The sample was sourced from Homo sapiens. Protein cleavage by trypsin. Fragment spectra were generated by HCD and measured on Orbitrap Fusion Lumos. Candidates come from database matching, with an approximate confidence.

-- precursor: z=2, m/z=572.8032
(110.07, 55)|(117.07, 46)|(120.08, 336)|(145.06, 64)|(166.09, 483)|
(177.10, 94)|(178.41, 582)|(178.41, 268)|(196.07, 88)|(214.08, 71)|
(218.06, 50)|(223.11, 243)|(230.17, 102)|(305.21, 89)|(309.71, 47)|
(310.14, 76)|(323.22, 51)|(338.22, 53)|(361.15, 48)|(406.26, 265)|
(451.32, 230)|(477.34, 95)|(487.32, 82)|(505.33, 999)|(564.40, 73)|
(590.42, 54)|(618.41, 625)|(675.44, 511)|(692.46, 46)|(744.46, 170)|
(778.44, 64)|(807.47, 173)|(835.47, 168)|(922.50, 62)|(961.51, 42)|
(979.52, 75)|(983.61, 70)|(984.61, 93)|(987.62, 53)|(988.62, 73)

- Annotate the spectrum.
  int. SG-CO 117.07 | immonium F 120.08 | int. SG 145.06 | y1 166.09 | int. GC[Carbamidomethyl] 218.06 | y2 223.11 | cleaved tag 305.21 | y3 310.14 | b1 406.26 | a2 477.34 | b2-H2O 487.32 | b2 505.33 | a3 590.42 | b3 618.41 | b4 675.44 | a5 807.47 | b5 835.47 | b6 922.50 | b7-H2O 961.51 | b7 979.52

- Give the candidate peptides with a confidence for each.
  [TMTpro]-TVIGC[Carbamidomethyl]SGF
Confidence in the match: 0.99